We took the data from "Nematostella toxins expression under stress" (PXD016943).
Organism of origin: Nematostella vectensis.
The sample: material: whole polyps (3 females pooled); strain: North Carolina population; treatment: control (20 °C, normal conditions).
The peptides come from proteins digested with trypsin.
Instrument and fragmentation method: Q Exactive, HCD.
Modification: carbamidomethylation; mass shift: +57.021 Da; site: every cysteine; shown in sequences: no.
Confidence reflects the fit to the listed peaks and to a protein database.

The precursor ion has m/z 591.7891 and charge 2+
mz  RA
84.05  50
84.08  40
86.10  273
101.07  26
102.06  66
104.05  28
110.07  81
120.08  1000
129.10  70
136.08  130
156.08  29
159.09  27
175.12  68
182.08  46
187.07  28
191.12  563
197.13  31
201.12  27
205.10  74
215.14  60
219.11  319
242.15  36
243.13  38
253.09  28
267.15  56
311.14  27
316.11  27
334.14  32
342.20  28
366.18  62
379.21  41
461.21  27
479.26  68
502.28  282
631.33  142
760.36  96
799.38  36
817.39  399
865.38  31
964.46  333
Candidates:
* AFFGEEPVMR: 0.99
Modified residues: none; Chemical formula: C54H79N13O15S; Backbone bonds with an ion: 6 of 9; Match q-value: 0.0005; Specificity: one end was not made by the enzyme
Ions assigned: imm F 120.08 | a2 191.12 | y7 817.39 | y8 964.46 | b2 219.11 | y4 502.28 | y5 631.33 | y6 760.36 | FG internal 205.10 | y1 175.12 | imm E 102.06 | b3 366.18 | imm E-H2O 84.05 | y7-H2O 799.38 | FGE internal 334.14 | PV internal 197.13 | GE internal 187.07 | imm M 104.05 | GEE internal 316.11